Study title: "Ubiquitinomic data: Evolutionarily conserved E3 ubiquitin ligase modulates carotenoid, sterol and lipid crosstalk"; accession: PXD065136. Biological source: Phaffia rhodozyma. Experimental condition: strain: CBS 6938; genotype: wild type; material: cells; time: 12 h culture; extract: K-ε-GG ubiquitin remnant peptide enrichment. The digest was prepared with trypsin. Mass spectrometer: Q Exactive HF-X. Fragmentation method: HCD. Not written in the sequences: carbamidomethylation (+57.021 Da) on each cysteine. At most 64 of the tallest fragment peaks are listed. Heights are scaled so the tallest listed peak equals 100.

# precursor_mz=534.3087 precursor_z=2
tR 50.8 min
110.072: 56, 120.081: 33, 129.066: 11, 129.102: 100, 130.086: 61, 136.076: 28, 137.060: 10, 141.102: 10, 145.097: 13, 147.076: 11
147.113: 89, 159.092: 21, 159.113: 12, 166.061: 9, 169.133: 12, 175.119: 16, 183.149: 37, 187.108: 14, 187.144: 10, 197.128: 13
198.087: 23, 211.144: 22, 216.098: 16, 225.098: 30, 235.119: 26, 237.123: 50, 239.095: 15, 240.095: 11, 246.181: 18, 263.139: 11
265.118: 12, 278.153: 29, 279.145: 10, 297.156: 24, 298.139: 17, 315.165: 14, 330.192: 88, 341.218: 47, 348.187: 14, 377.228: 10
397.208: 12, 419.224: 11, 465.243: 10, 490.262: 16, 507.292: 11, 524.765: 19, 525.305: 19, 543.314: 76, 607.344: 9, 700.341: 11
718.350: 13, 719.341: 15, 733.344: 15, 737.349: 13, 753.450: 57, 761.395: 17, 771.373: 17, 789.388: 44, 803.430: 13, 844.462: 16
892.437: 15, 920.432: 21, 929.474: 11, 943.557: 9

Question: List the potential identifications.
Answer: QSVPIPEAVK
Confidence in the match: 99%
Other contenders: n/a

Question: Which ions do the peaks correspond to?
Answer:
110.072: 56 [?], 120.081: 33 [?], 129.066: 11 [?], 129.102: 100 [y(1)-H2O], 130.086: 61 [y(1)-NH3], 136.076: 28 [?], 137.060: 10 [?], 141.102: 10 [?], 145.097: 13 [?], 147.076: 11 [?]
147.113: 89 [y(1)], 159.092: 21 [?], 159.113: 12 [?], 166.061: 9 [?], 169.133: 12 [?], 175.119: 16 [?], 183.149: 37 [?], 187.108: 14 [?], 187.144: 10 [?], 197.128: 13 [?]
198.087: 23 [b(2)-H2O], 211.144: 22 [?], 216.098: 16 [b(2)], 225.098: 30 [?], 235.119: 26 [?], 237.123: 50 [?], 239.095: 15 [?], 240.095: 11 [?], 246.181: 18 [y(2)], 263.139: 11 [?]
265.118: 12 [?], 278.153: 29 [?], 279.145: 10 [?], 297.156: 24 [b(3)-H2O], 298.139: 17 [b(3)-NH3], 315.165: 14 [b(3)], 330.192: 88 [?], 341.218: 47 [?], 348.187: 14 [?], 377.228: 10 [y(7)++]
397.208: 12 [int(PEAV)], 419.224: 11 [?], 465.243: 10 [?], 490.262: 16 [?], 507.292: 11 [b(5)-H2O], 524.765: 19 [?], 525.305: 19 [b(5)], 543.314: 76 [y(5)], 607.344: 9 [int(PIPEAV)], 700.341: 11 [?]
718.350: 13 [?], 719.341: 15 [?], 733.344: 15 [?], 737.349: 13 [?], 753.450: 57 [y(7)], 761.395: 17 [?], 771.373: 17 [?], 789.388: 44 [?], 803.430: 13 [?], 844.462: 16 [?]
892.437: 15 [?], 920.432: 21 [?], 929.474: 11 [?], 943.557: 9 [?]

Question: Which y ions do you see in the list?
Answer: y1, y2, y5 and y7.

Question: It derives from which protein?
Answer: Aspartate-semialdehyde dehydrogenase (A0A0F7SNT6), residues 57 to 66.